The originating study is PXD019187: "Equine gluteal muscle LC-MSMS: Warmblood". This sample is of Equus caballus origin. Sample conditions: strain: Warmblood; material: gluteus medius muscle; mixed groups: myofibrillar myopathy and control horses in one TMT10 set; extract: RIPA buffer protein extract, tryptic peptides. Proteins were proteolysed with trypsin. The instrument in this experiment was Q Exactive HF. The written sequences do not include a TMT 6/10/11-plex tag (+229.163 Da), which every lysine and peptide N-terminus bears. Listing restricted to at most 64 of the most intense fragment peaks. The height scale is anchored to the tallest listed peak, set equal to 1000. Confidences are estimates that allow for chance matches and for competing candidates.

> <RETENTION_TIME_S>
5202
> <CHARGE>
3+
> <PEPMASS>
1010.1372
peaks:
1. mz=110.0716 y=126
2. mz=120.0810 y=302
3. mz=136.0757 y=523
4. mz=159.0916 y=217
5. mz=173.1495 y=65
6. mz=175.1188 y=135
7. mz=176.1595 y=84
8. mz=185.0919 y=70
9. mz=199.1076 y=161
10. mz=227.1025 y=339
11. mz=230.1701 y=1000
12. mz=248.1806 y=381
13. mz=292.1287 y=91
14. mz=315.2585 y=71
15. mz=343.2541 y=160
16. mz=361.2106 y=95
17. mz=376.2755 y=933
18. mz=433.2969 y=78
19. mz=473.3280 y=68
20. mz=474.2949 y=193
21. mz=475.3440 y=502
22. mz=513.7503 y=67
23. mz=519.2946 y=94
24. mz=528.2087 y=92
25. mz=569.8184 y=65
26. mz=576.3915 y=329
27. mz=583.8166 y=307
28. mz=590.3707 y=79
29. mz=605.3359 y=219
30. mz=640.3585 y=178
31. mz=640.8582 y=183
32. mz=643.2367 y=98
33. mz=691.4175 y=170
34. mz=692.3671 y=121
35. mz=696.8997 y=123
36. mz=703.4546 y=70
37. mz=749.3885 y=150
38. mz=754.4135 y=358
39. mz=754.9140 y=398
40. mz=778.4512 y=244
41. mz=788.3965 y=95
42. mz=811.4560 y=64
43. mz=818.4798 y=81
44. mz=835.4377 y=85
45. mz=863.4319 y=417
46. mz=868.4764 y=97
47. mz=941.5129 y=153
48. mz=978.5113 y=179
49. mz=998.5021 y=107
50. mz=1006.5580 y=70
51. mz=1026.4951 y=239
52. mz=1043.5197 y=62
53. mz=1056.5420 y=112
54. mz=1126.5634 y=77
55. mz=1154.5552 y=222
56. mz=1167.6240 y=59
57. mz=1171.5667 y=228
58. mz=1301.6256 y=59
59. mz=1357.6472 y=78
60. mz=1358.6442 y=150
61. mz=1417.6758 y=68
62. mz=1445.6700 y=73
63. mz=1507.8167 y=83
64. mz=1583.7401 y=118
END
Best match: MIMSGNYQFGSPEWDDYSDTVK [0.99]
Monoisotopic mass: 3027.4036 Da | Bonds covered: 20 of 21 | Organism: Equus caballus | Observed mass: 3027.390 Da | Stretches of unproven order: P12-E13
Fragment annotation: 120.0810 is imm F, 136.0757 is imm Y, 159.0916 is imm W, 185.0919 is internal SP, 199.1076 is internal PE-CO, 227.1025 is internal PE, 230.1701 is tag ion, 292.1287 is internal YQ, 361.2106 is b1, 376.2755 is y1, 474.2949 is b2, 475.3440 is y2, 528.2087 is internal PEWD, 576.3915 is y3, 605.3359 is b3, 643.2367 is internal PEWDD, 691.4175 is y4, 692.3671 is b4, 749.3885 is b5, 778.4512 is y5, 835.4377 is a6, 863.4319 is b6, 941.5129 is y6, 998.5021 is a7, 1026.4951 is b7, 1056.5420 is y7, 1126.5634 is a8, 1154.5552 is b8, 1171.5667 is y8, 1301.6256 is b9, 1357.6472 is y9, 1358.6442 is b10, 1417.6758 is a11, 1445.6700 is b11, 1583.7401 is y11